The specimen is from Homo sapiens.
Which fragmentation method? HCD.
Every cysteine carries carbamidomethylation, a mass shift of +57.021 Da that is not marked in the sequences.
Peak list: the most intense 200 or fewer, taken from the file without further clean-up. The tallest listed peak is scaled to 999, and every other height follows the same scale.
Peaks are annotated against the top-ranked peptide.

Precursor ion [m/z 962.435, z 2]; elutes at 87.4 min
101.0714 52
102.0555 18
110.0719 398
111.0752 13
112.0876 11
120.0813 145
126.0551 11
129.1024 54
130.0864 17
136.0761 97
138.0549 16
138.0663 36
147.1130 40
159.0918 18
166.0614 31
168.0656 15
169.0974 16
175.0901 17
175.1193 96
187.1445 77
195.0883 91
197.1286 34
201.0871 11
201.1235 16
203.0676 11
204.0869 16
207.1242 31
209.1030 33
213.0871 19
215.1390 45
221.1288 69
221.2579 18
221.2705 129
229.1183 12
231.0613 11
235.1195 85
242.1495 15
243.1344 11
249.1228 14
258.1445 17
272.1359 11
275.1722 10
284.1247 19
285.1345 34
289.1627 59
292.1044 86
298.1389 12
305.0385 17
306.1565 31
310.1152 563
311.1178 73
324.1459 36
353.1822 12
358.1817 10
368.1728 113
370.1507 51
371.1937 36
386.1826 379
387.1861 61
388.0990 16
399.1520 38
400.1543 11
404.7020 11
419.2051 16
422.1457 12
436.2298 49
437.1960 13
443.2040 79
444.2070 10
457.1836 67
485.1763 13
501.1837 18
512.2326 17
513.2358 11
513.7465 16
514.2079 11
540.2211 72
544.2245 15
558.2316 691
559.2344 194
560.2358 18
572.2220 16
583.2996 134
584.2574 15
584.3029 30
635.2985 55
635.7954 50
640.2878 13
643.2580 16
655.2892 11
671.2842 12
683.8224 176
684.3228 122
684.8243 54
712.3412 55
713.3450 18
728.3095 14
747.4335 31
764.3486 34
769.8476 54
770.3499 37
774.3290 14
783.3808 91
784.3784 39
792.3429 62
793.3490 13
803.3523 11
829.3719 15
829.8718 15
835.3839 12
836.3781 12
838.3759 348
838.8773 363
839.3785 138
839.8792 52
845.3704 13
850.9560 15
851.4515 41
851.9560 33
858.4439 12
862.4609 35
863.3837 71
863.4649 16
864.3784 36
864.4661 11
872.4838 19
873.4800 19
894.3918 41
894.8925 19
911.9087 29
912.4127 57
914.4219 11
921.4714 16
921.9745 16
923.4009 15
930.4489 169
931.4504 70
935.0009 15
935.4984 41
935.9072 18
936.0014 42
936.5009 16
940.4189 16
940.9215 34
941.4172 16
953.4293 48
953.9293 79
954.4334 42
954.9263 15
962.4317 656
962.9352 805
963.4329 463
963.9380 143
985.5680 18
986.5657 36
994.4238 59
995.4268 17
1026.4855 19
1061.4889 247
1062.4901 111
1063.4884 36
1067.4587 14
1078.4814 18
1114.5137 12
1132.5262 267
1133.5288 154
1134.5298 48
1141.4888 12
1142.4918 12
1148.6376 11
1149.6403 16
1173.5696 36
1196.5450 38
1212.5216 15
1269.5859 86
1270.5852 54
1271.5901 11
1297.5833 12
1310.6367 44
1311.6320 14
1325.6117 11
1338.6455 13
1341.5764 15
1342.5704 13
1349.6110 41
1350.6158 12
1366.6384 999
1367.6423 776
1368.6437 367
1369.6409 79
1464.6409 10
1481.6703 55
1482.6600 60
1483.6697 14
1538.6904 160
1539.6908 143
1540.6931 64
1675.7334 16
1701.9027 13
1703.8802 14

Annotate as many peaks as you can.
y12: 1366.6384
parent++ M+1: 962.9352
y12 M+1: 1367.6423
b5: 558.2316
parent++: 962.4317
HGD internal: 310.1152
parent++ M+2: 963.4329
Imm-H: 110.0719
b3: 386.1826
y12 M+2: 1368.6437
y15++ M+1: 838.8773
y15++: 838.3759
y10: 1132.5262
y9: 1061.4889
b5 M+1: 559.2344
y12++: 683.8224
y8: 930.4489
y14: 1538.6904
y10 M+1: 1133.5288
Imm-F: 120.0813
parent++ M+3: 963.9380
y14 M+1: 1539.6908
y15++ M+2: 839.3785
y5: 583.2996
y12++ M+1: 684.3228
b3-H2O: 368.1728
y9 M+1: 1062.4901
y1: 175.1193
y7: 783.3808
HG internal: 195.0883
y11: 1269.5859
PH internal: 235.1195
parent-NH3++: 953.9293
b4: 443.2040
y12 M+3: 1369.6409
HGD internal M+1: 311.1178
b5-H2O: 540.2211
b8: 863.3837
y8 M+1: 931.4504
a2: 221.1288
FHGD internal: 457.1836
y14 M+2: 1540.6931
b7: 792.3429
b3 M+1: 387.1861
y3: 289.1627
b9: 994.4238
y16++ M+1: 912.4127
y13: 1481.6703
y11++: 635.2985
y6: 712.3412
y11 M+1: 1270.5852
y12++ M+2: 684.8243
y14++: 769.8476
y15++ M+3: 839.8792
y11++ M+1: 635.7954
y4: 436.2298
y10 M+2: 1134.5298
parent-H2O++: 953.4293
parent-NH3++ M+1: 954.4334
y12-NH3: 1349.6110
y7 M+1: 784.3784
y14++ M+1: 770.3499
y9 M+2: 1063.4884
a7: 764.3486
FH internal: 285.1345
HA internal: 209.1030
PHA internal: 306.1565
PH-CO internal: 207.1242
y5 M+1: 584.3029
y16++: 911.9087
DP internal: 213.0871
y6 M+1: 713.3450
Imm-E: 102.0555
b5 M+2: 560.2358
b9 M+1: 995.4268
y15: 1675.7334
y4-NH3: 419.2051
y15-H2O++: 829.3719
y15-H2O++ M+1: 829.8718
b12: 1341.5764
b11: 1212.5216
b7-H2O: 774.3290
b2: 249.1228
PHAM internal: 437.1960
b7 M+1: 793.3490
Imm-H M+1: 111.0752
b12 M+1: 1342.5704
b8-H2O: 845.3704
a8: 835.3839
y12-NH3 M+1: 1350.6158
y10-H2O: 1114.5137
b10 M+1: 1142.4918
b10: 1141.4888
b12++: 671.2842
AE internal: 201.0871
Imm-R-NH3: 112.0876
y11 M+2: 1271.5901
b6: 655.2892
y3-NH3: 272.1359
b4 M+1: 444.2070
y13-NH3: 1464.6409

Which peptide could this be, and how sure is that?
TFHGDPHAMFAEFFGGR [confident]

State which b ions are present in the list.
b2, b3, b4, b5, b6, b7, b8, b9, b10, b11 and b12.

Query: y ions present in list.
y1, y3, y4, y5, y6, y7, y8, y9, y10, y11, y12, y13, y14, y15 and y16.